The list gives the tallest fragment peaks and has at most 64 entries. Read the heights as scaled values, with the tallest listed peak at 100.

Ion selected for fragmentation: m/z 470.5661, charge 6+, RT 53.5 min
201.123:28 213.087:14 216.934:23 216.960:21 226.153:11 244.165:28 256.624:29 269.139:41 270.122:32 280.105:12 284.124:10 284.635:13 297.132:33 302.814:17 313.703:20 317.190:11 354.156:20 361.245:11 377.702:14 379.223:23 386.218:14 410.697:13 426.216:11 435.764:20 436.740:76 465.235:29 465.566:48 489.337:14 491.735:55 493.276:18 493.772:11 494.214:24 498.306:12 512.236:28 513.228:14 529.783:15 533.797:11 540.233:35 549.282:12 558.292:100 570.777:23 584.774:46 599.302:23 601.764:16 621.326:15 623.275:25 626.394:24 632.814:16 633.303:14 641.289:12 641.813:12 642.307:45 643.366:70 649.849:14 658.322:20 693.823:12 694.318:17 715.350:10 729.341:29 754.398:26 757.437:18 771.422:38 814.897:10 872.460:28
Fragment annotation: 361.245 = y_3+ +TLK | 489.337 = y_4+ +K | 626.394 = y_5+ +H | 313.703 = y_5++ | 757.437 = y_6+ +M | 379.223 = y_6++ | 435.764 = y_7++ +L | 493.276 = y_8++ +D | 498.306 = b_5+ | 693.823 = b_12++ | 729.341 = b_13++ +A | 599.302 = y_10-NH3++
Peptide: ALKGQYNFDHPDAFDNDLMHKTLK (90%)
Molecular formula: C126H188N34O38S | Mass error: -0.5 ppm | Backbone bonds with an ion: 9 of 23 | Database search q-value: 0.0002 | From protein: Uridine-cytidine kinase 1 (Uck1, P52623) | Residues: 79-102 | Organism: Mus musculus | Order not fixed by the main ion series: A1-Q5, Y6-D12, F14-N16, T22-K24

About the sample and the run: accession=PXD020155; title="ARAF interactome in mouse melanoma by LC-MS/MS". The origin of the sample is Mus musculus. The sample: strain: NRAS-mutated mouse melanoma cells; material: cultured melanoma cells; medium: HAM F-12 with 10% fetal bovine serum; extract: anti-ARAF immunoprecipitation, on-bead tryptic digest. Digestion: trypsin. Setup: Q Exactive HF-X, HCD.